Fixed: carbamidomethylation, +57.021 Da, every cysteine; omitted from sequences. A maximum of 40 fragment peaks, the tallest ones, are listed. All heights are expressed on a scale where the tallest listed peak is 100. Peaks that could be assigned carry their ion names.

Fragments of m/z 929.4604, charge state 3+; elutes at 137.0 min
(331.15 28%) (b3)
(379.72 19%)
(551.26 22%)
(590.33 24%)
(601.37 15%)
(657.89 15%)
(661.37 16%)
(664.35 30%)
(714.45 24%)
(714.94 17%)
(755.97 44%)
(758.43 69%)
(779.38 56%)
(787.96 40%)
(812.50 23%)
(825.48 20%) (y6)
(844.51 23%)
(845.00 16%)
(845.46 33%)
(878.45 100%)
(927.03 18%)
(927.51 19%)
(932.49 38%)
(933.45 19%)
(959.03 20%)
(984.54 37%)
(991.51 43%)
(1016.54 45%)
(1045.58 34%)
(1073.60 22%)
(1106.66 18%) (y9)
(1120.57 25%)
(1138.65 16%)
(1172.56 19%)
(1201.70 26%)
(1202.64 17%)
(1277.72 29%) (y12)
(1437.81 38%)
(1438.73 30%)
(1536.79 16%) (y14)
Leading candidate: IGCLATDSDWMVCGGGPALTLWHLR
Estimated probability: 60%
Could also be: none close
Precursor neutral mass: 2785.359 Da

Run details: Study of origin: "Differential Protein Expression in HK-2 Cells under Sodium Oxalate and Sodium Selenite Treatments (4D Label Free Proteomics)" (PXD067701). The sample was sourced from Homo sapiens. Digestion: trypsin. Mass spectrometer: Q Exactive. Fragmentation method: HCD.